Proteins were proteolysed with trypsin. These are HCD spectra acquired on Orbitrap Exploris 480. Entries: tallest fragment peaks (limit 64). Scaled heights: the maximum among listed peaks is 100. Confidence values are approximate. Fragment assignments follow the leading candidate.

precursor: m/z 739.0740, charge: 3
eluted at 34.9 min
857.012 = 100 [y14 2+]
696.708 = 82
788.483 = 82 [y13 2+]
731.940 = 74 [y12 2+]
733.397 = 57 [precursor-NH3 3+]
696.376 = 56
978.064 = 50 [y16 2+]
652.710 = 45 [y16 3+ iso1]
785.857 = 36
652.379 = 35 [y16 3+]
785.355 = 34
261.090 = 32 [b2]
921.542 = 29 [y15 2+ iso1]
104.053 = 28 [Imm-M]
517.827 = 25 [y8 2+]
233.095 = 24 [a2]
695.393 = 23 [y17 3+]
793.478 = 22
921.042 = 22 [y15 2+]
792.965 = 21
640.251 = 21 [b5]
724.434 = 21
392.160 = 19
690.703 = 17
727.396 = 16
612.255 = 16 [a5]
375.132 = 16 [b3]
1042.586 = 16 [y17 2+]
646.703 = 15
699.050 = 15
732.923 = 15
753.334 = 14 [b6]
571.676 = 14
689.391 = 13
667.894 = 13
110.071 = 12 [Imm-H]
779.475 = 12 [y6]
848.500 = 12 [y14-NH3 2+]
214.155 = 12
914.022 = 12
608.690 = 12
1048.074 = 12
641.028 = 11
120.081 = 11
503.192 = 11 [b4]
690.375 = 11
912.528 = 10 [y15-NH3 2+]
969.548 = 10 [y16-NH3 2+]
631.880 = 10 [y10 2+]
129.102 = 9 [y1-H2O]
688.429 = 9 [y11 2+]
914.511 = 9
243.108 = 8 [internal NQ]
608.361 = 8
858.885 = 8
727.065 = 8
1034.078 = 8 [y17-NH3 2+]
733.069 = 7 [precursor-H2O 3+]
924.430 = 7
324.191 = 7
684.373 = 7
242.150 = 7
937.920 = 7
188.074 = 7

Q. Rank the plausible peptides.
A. {"MENQHLSLLDRVYTVLRK": "99%"}